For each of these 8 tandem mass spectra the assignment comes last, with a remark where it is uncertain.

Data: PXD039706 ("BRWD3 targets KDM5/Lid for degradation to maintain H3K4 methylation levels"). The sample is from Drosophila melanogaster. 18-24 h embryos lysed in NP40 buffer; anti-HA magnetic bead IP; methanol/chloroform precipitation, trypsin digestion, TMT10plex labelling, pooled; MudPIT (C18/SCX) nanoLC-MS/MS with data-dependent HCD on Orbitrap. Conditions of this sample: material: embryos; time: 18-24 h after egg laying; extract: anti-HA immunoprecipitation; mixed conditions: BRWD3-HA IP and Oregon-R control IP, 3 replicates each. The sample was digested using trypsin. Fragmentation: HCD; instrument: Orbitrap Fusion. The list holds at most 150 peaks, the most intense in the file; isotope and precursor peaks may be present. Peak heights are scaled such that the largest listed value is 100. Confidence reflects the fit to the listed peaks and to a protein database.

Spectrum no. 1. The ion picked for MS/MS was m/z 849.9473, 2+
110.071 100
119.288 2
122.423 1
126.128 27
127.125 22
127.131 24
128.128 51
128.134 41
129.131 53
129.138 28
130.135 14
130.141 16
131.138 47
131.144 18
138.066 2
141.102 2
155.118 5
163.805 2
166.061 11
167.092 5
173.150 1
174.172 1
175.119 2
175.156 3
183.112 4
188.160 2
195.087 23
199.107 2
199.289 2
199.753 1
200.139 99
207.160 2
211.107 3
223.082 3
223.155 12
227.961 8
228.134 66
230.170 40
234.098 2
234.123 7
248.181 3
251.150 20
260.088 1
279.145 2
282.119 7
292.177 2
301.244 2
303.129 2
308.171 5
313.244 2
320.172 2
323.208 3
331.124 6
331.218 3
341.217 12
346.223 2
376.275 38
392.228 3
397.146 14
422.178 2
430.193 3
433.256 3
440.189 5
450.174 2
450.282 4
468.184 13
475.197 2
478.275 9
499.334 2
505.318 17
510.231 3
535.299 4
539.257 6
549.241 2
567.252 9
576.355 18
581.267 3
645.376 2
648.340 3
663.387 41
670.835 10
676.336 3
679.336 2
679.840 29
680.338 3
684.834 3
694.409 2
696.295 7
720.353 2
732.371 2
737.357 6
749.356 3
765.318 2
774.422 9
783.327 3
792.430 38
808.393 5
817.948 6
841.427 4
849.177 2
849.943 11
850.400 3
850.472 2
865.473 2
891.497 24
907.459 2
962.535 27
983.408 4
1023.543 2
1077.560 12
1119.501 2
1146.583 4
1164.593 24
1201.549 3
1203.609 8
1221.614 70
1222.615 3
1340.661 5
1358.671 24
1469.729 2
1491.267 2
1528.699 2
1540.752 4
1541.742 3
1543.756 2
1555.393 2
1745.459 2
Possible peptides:
* NIIHGSDAVESAEK(tmt) | firm
Modified residues: a TMT 6/10/11-plex tag on K14
Precursor mass error: +0.8 ppm
Protein match: Nucleoside diphosphate kinase (awd, P08879)
Stretches of unproven order: N1-I2
Peak annotations:
376.28 y1 +K(tmt)
505.32 y2 +E
576.36 y3 +A
663.39 y4 +S
792.43 y5 +E
891.50 y6 +V
962.54 y7 +A
1077.56 y8 +D
1164.59 y9 +S
1221.61 y10 +G
1358.67 y11 +H
679.84 y11++
228.13 b2 +NI
341.22 b3 +I
478.28 b4 +H
535.30 b5 +G
737.36 b7 +SD
808.39 b8 +A
907.46 b9 +V
645.38 y4-H2O
774.42 y5-H2O
1146.58 y9-H2O
1203.61 y10-H2O
1340.66 y11-H2O
670.84 y11-H2O++
211.11 b2-NH3
323.21 b3-H2O
200.14 a2
450.28 a4
841.43 precursor-NH3++
849.94 precursor++
167.09 HG-CO internal
195.09 HG internal
223.16 IH-CO internal
251.15 IH internal
260.09 GSD internal
282.12 HGS internal
308.17 IHG internal
331.12 GSDA internal
397.15 HGSD internal
110.07 Imm-H
230.17 intact tag
126.13 reporter ion
127.13 reporter ion
127.13 reporter ion
128.13 reporter ion
128.13 reporter ion
129.13 reporter ion
129.14 reporter ion
130.14 reporter ion
130.14 reporter ion
131.14 reporter ion
131.14 reporter ion
680.34 y11++ iso1
1222.62 y10 iso1

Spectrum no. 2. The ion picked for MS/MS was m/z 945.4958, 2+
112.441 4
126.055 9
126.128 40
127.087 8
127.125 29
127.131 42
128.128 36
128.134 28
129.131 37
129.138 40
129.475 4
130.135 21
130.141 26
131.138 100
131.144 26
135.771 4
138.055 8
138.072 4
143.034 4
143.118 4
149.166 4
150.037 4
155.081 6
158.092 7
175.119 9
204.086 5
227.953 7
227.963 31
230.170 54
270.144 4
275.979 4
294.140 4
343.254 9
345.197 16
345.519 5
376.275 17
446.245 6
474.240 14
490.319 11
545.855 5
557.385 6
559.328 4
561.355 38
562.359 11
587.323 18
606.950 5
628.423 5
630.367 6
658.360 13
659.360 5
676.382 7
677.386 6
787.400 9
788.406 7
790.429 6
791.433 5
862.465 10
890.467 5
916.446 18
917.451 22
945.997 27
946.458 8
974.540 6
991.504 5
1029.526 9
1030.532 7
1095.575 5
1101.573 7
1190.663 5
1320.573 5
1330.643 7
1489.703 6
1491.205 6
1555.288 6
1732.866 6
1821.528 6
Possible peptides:
* (tmt)-DELAEEIANN(deam)ANK(tmt) | firm
Modified residues: a TMT 6/10/11-plex tag on the N-terminus, deamidation on N10 and a TMT 6/10/11-plex tag on K13
Precursor mass error: -0.7 ppm
Stretches of unproven order: none
Peak annotations:
376.28 y1 +K(tmt)
490.32 y2 +N
561.36 y3 +A
676.38 y4 +N(deam)
790.43 y5 +N
974.54 y7 +IA
345.20 b1 +(tmt)-D
474.24 b2 +E
587.32 b3 +L
658.36 b4 +A
787.40 b5 +E
916.45 b6 +E
1029.53 b7 +I
446.25 a2
559.33 a3
630.37 a4
230.17 intact tag
126.13 reporter ion
127.13 reporter ion
127.13 reporter ion
128.13 reporter ion
128.13 reporter ion
129.13 reporter ion
129.14 reporter ion
130.14 reporter ion
130.14 reporter ion
131.14 reporter ion
131.14 reporter ion
562.36 y3 iso1
659.36 b4 iso1
677.39 y4 iso1
788.41 b5 iso1
791.43 y5 iso1
1030.53 b7 iso1

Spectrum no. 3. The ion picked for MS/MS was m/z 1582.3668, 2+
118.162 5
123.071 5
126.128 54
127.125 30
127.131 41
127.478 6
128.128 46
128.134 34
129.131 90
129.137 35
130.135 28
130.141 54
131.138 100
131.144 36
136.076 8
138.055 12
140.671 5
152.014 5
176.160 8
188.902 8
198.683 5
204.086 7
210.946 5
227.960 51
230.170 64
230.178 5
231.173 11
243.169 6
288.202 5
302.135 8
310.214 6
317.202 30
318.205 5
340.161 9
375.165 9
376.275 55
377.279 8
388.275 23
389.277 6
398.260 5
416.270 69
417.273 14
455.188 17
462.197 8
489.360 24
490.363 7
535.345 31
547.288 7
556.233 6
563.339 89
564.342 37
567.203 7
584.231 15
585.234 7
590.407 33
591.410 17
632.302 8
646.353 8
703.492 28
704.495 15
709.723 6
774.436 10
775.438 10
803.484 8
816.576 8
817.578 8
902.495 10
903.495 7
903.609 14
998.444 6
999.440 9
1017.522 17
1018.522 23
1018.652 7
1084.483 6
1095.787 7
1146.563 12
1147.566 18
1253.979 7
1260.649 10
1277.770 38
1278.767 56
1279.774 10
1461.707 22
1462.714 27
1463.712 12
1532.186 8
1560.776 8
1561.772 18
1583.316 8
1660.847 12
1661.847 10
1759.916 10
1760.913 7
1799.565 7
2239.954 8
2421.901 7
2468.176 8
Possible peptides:
* (tmt)-SVFPNQDEISDVVVQPYNSILTLK(tmt) | firm
Modified residues: a TMT 6/10/11-plex tag on the N-terminus and a TMT 6/10/11-plex tag on K24
Precursor mass error: -0.9 ppm
Protein match: Tubulin gamma-2 chain (gammaTub37C, P42271)
Peptide ends: one end was not made by the enzyme
Stretches of unproven order: P4-N5, I9-D11, V13-Q15, P16-N18
Peak annotations:
376.28 y1 +K(tmt)
489.36 y2 +L
590.41 y3 +T
703.49 y4 +L
816.58 y5 +I
903.61 y6 +S
1277.77 y9 +PYN
317.20 b1 +(tmt)-S
416.27 b2 +V
563.34 b3 +F
774.44 b5 +PN
902.50 b6 +Q
1017.52 b7 +D
1146.56 b8 +E
1461.71 b11 +ISD
1560.78 b12 +V
398.26 b2-H2O
388.28 a2
535.35 a3
302.14 SDV internal
340.16 PNQ internal
375.17 PYN internal
455.19 PNQD internal
462.20 PYNS internal
584.23 PNQDE internal
136.08 Imm-Y
230.17 intact tag
126.13 reporter ion
127.13 reporter ion
127.13 reporter ion
128.13 reporter ion
128.13 reporter ion
129.13 reporter ion
129.14 reporter ion
130.14 reporter ion
130.14 reporter ion
131.14 reporter ion
131.14 reporter ion
231.17 intact tag iso1
318.21 b1 iso1
377.28 y1 iso1
389.28 a2 iso1
417.27 b2 iso1
490.36 y2 iso1
564.34 b3 iso1
585.23 PNQDE internal iso1
591.41 y3 iso1
704.50 y4 iso1
775.44 b5 iso1
817.58 y5 iso1
903.50 b6 iso1
1278.77 y9 iso1
1279.77 y9 iso2
1462.71 b11 iso1
1463.71 b11 iso2

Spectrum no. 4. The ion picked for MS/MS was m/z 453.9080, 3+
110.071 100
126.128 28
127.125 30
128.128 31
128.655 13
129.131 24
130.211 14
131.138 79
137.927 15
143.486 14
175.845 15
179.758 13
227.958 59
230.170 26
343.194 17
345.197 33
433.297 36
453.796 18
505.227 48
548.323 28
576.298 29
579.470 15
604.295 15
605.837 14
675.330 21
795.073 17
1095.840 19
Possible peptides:
* (tmt)-N(deam)C(cam)VAHDGK(tmt) | firm
Modified residues: a TMT 6/10/11-plex tag on the N-terminus, deamidation on N1, carbamidomethylation on C2 and a TMT 6/10/11-plex tag on K8
Precursor mass error: +0.2 ppm
Stretches of unproven order: G7-K8
Peak annotations:
433.30 y2 +GK(tmt)
548.32 y3 +D
343.19 y4++ +H
345.20 b1 +(tmt)-N(deam)
505.23 b2 +C(cam)
604.30 b3 +V
675.33 b4 +A
576.30 a3
110.07 Imm-H
230.17 intact tag
126.13 reporter ion
127.13 reporter ion
128.13 reporter ion
129.13 reporter ion
131.14 reporter ion

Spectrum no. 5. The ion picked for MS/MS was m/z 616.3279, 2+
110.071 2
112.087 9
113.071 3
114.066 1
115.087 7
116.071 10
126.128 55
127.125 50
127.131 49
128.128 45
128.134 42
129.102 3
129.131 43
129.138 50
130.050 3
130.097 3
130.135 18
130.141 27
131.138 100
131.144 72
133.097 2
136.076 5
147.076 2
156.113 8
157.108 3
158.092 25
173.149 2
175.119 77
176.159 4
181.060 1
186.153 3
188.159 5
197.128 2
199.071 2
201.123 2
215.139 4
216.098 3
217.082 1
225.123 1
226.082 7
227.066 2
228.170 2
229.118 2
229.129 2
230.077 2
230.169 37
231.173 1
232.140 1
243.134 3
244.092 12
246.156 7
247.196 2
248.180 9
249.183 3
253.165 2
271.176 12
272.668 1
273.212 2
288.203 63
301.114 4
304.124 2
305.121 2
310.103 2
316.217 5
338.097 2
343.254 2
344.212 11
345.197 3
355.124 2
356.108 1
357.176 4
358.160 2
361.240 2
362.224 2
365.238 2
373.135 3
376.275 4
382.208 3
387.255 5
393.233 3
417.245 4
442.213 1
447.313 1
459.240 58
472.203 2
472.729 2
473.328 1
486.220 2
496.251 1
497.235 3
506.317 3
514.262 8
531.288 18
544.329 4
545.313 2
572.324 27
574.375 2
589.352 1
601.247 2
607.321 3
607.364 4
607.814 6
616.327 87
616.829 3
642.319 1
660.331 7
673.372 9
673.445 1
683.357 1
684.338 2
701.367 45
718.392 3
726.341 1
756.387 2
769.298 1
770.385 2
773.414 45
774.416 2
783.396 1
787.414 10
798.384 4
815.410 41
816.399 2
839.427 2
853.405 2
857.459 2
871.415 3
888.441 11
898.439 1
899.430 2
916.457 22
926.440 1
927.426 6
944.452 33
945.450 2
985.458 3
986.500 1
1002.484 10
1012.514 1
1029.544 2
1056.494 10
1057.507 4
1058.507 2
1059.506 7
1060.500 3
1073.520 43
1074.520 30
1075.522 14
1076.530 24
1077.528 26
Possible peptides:
* (tmt)-NDLENQ(deam)LR | firm
Modified residues: a TMT 6/10/11-plex tag on the N-terminus and deamidation on Q6
Precursor mass error: +0.4 ppm
Stretches of unproven order: none
Peak annotations:
175.12 y1 +R
288.20 y2 +L
417.25 y3 +Q(deam)
531.29 y4 +N
660.33 y5 +E
773.41 y6 +L
888.44 y7 +D
344.21 b1 +(tmt)-N
459.24 b2 +D
572.32 b3 +L
701.37 b4 +E
815.41 b5 +N
944.45 b6 +Q(deam)
157.11 y1-H2O
158.09 y1-NH3
271.18 y2-NH3
514.26 y4-NH3
642.32 y5-H2O
756.39 y6-NH3
871.42 y7-NH3
442.21 b2-NH3
683.36 b4-H2O
684.34 b4-NH3
798.38 b5-NH3
926.44 b6-H2O
927.43 b6-NH3
316.22 a1
544.33 a3
673.37 a4
787.41 a5
916.46 a6
607.32 precursor-H2O++
607.81 precursor-NH3++
616.33 precursor++
201.12 DL-CO internal
215.14 LE-CO internal
216.10 EN-CO internal
225.12 LE-H2O internal
226.08 EN-H2O internal
229.12 DL internal
243.13 LE internal
244.09 EN internal
355.12 ENQ(deam)-H2O internal
357.18 LEN internal
358.16 DLE internal
373.14 ENQ(deam) internal
472.20 DLEN internal
486.22 LENQ(deam) internal
112.09 Imm-R-NH3
230.17 intact tag
126.13 reporter ion
127.13 reporter ion
127.13 reporter ion
128.13 reporter ion
128.13 reporter ion
129.13 reporter ion
129.14 reporter ion
130.14 reporter ion
130.14 reporter ion
131.14 reporter ion
131.14 reporter ion
231.17 intact tag iso1
616.83 precursor++ iso1
774.42 y6 iso1
945.45 b6 iso1

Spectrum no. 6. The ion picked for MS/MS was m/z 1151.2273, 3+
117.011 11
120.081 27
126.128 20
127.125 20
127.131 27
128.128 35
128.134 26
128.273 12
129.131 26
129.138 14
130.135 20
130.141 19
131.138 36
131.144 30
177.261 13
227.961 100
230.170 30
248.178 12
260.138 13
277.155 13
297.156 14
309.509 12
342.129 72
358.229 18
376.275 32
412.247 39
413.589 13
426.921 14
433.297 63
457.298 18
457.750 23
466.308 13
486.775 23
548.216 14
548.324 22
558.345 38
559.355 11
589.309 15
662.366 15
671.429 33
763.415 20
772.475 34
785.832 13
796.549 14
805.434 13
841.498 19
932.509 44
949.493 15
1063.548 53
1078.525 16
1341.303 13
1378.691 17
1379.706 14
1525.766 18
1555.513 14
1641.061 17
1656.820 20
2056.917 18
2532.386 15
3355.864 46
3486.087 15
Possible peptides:
* (tmt)-QVTLTC(cam)MVTDFMPEDIYVEWTNN(deam)GK(tmt) as its M+1 isotope | good
Modified residues: a TMT 6/10/11-plex tag on the N-terminus, carbamidomethylation on C6, deamidation on N23 and a TMT 6/10/11-plex tag on K25
Stretches of unproven order: V8-D10, M12-Y17, V18-E19
Peak annotations:
376.28 y1 +K(tmt)
433.30 y2 +G
548.32 y3 +N(deam)
662.37 y4 +N
763.42 y5 +T
949.49 y6 +W
589.31 y8++ +VE
358.23 b1 +(tmt)-Q
457.30 b2 +V
558.35 b3 +T
671.43 b4 +L
772.48 b5 +T
932.51 b6 +C(cam)
1063.55 b7 +M
1378.69 b10 +VTD
1525.77 b11 +F
277.16 IY internal
342.13 PED internal
120.08 Imm-F
230.17 intact tag
126.13 reporter ion
127.13 reporter ion
127.13 reporter ion
128.13 reporter ion
128.13 reporter ion
129.13 reporter ion
129.14 reporter ion
130.14 reporter ion
130.14 reporter ion
131.14 reporter ion
131.14 reporter ion
1379.71 b10 iso1

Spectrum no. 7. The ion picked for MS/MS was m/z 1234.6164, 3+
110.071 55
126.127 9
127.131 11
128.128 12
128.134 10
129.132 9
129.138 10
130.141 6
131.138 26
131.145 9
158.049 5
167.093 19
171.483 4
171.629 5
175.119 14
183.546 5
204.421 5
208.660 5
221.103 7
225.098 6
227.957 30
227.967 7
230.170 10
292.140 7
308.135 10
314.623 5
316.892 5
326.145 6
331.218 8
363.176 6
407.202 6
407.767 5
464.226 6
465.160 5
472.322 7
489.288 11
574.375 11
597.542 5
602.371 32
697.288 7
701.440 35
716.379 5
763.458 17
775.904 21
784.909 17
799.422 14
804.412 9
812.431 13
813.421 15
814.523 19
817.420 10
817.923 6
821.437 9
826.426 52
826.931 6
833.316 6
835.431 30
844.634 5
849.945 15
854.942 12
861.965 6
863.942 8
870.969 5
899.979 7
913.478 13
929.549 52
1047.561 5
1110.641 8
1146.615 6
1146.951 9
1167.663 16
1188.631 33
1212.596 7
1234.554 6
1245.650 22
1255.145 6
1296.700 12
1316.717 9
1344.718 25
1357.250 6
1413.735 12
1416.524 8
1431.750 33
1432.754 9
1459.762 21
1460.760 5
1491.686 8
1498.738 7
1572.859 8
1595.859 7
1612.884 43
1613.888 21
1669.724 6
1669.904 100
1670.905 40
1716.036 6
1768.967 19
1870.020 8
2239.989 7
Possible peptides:
* (tmt)-TPLAPFEFVAESEVEPVSESHMEDLPVEK(tmt) as its M+1 isotope | fair
Peak annotations:
701.44 y4
814.52 y5 +L
407.77 y5++
929.55 y6 +D
1413.74 y10
331.22 b1 +(tmt)-T
110.07 Imm-H
230.17 intact tag
126.13 reporter ion
127.13 reporter ion
128.13 reporter ion
128.13 reporter ion
129.13 reporter ion
129.14 reporter ion
130.14 reporter ion
131.14 reporter ion
131.15 reporter ion

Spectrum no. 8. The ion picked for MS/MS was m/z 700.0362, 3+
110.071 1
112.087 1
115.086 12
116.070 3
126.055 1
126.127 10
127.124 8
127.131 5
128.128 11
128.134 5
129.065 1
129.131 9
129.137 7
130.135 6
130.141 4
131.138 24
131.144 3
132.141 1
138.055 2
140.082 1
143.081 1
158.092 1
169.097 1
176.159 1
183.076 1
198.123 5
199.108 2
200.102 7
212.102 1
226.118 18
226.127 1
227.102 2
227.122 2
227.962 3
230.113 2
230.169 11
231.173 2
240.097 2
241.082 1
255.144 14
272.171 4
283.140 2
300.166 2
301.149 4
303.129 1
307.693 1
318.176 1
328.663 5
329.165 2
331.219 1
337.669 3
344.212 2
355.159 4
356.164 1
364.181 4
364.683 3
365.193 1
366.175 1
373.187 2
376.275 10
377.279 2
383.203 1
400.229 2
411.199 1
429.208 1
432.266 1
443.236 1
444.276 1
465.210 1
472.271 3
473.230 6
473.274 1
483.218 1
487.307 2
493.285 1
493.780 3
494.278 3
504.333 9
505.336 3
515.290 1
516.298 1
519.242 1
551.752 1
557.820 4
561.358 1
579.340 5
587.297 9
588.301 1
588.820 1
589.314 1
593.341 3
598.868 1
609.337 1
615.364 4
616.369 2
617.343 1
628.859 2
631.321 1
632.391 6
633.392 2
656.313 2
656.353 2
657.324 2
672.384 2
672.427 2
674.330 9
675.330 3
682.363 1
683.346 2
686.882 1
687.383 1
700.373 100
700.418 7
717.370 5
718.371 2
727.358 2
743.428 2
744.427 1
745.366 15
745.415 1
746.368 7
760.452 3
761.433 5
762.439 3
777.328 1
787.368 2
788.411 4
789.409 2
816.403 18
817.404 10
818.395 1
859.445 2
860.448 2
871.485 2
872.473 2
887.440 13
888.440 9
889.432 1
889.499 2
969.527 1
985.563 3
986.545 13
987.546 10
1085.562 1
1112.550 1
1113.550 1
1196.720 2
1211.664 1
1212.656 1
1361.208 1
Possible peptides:
* (tmt)-GGQDSAAAPQPQQ(deam)QQK(tmt) | tentative
* (tmt)-GGQDSAAAPQPQ(deam)QQQK(tmt) | speculative
The site of the modification is ambiguous.
Protein match: Protein argonaute-2 (AGO2, Q9VUQ5)
Peak annotations for the first candidate:
376.28 y1 +K(tmt)
504.33 y2 +Q
632.39 y3 +Q
761.43 y4 +Q(deam)
889.50 y5 +Q
986.55 y6 +P
493.78 y6++
1211.66 y8 +PQ
344.21 b2 +(tmt)-GG
472.27 b3 +Q
587.30 b4 +D
674.33 b5 +S
745.37 b6 +A
816.40 b7 +A
887.44 b8 +A
1112.55 b10 +PQ
487.31 y2-NH3
615.36 y3-NH3
743.43 y4-H2O
872.47 y5-NH3
969.53 y6-NH3
656.31 b5-H2O
727.36 b6-H2O
444.28 a3
717.37 a6
788.41 a7
859.45 a8
212.10 SAA-H2O internal
230.11 SAA internal
301.15 SAAA internal
355.16 PQQ(deam) internal
483.22 QPQQ(deam) internal
230.17 intact tag
126.13 reporter ion
127.12 reporter ion
127.13 reporter ion
128.13 reporter ion
128.13 reporter ion
129.13 reporter ion
129.14 reporter ion
130.14 reporter ion
130.14 reporter ion
131.14 reporter ion
131.14 reporter ion
132.14 reporter ion iso1
231.17 intact tag iso1
356.16 PQQ(deam) internal iso1
377.28 y1 iso1
473.27 b3 iso1
494.28 y6++ iso1
505.34 y2 iso1
588.30 b4 iso1
616.37 y3-NH3 iso1
633.39 y3 iso1
675.33 b5 iso1
718.37 a6 iso1
744.43 y4-H2O iso1
746.37 b6 iso1
762.44 y4 iso1
789.41 a7 iso1
817.40 b7 iso1
860.45 a8 iso1
888.44 b8 iso1
987.55 y6 iso1
1113.55 b10 iso1